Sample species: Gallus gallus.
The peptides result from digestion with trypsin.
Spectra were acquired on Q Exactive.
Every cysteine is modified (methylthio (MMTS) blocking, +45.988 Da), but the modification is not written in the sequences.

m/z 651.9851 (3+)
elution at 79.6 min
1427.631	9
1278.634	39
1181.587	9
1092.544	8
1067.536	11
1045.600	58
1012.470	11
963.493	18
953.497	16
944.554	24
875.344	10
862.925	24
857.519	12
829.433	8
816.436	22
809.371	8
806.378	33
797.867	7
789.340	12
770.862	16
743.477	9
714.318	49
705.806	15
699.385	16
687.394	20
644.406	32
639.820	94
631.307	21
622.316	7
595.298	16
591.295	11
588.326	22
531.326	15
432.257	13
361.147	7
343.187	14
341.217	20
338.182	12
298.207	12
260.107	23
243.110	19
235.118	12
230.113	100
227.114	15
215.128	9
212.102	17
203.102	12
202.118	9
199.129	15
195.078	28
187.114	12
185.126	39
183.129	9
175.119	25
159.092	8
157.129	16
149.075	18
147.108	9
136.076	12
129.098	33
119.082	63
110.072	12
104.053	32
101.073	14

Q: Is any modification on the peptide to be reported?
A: None to report.

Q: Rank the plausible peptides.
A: TQIALCPNNHEVHIYR
P(correct): 0.99
Other possibilities: n/a

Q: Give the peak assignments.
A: 230.113 [b2]; 639.820 [y10++]; 714.318 [y11++]; 1278.634 [y10]; 806.378 [y13++]; 175.119 [y1]; 862.925 [y14++]; 816.436 [y6]; 588.326 [y4]; 631.307 [y10-NH3++]; 687.394 [y5]; 212.102 [b2-H2O]; 770.862 [y12++]; 953.497 [y7]; 705.806 [y11-NH3++]; 338.182 [y2]; 136.076 [imm(Y)]; 110.072 [imm(H)]; 591.295 [y9++]; 1067.536 [y8]; 1181.587 [y9]; 1427.631 [y11]; 202.118 [a2]; 797.867 [y13-NH3++]

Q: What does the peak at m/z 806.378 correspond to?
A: Peak m/z 806.378 -> y13++: the last 13 residues (ALCPNNHEVHIYR), charge 2+.

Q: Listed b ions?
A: b2.

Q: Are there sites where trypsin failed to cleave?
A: No site was missed.